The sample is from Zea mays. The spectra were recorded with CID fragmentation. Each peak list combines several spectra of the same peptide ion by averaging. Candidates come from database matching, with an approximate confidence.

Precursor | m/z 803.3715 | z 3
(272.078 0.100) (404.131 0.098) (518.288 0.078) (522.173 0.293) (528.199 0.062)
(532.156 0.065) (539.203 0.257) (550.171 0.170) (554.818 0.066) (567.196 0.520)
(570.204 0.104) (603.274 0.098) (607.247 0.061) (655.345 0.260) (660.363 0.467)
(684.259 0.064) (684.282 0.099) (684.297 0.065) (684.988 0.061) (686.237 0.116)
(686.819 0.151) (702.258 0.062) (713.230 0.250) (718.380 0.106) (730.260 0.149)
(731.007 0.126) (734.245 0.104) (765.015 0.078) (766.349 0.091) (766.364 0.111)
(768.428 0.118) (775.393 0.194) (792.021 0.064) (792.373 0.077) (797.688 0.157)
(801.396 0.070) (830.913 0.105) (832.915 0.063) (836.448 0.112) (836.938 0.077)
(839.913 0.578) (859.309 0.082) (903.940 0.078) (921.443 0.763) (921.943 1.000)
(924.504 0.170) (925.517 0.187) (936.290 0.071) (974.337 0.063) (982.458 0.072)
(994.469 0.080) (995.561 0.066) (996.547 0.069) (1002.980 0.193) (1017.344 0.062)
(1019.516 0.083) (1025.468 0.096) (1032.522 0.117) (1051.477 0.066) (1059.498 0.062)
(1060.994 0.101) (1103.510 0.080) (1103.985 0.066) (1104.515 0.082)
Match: DSSNYYEDDPNLAGVIHTIER
Probability: 99%
Competing matches: none
Theoretical neutral mass: 2407.0928 Da | Intensity explained: 68% | Backbone bonds with an ion: 14 of 20 | Order not fixed by the main ion series: S3-N4, P10-N11, G14-V15, T18-R21
Fragment annotation: 404.131 (b4+) | 518.288 (y4+) | 528.199 (int(SNYY)) | 539.203 (a5+) | 550.171 (b5-NH3+) | 554.818 (y10++) | 567.196 (b5+) | 570.204 (int(NYYE)) | 655.345 (y5+) | 660.363 (y12++) | 702.258 (a6+) | 713.230 (b6-NH3+) | 730.260 (b6+) | 765.015 (y20+++) | 768.428 (y6+) | 775.393 (y14++) | 797.688 (p-NH3+++) | 830.913 (y15-H2O++) | 839.913 (y15++) | 859.309 (b7+) | 921.443 (y16++) | 921.943 (y16++ isotope) | 924.504 (y8+) | 925.517 (y8+ isotope) | 974.337 (b8+) | 994.469 (y17-NH3++) | 995.561 (y9+) | 1002.980 (y17++) | 1051.477 (y18-NH3++) | 1103.510 (y19++)